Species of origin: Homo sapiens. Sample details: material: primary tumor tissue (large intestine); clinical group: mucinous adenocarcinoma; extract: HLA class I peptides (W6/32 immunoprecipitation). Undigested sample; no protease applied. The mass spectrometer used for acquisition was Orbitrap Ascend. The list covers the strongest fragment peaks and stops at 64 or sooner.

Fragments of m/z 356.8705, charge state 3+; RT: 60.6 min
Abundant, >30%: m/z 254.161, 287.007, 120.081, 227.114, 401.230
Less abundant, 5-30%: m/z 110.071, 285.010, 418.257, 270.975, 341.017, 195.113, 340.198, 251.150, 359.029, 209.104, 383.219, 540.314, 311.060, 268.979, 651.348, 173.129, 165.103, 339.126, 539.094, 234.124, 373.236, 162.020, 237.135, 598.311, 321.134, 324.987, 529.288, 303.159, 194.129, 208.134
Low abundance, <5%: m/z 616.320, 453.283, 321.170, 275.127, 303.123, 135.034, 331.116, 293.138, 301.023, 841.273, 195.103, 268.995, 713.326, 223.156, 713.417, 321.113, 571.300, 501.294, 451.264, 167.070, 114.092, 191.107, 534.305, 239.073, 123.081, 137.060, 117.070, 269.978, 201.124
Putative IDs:
  RPFQSIIHA (prob. 50%)
  RPFQSLIHA (prob. 50%)
Measured neutral mass: 1067.590 Da
Matched peaks, assuming the first: 227.114: y(2), 340.198: y(3), 453.283: y(4), 540.314: y(5), 254.161: b(2), 401.230: b(3), 529.288: b(4), 616.320: b(5), 209.104: y(2)-18, 651.348: y(6)-17, 237.135: b(2)-17, 383.219: b(3)-18, 598.311: b(5)-18, 373.236: a(3), 501.294: a(4), 173.129: int. SI-28, 201.124: int. SI, 223.156: int. IH-28, 251.150: int. IH, 451.264: int. SIIH, 110.071: Imm-H, 120.081: Imm-F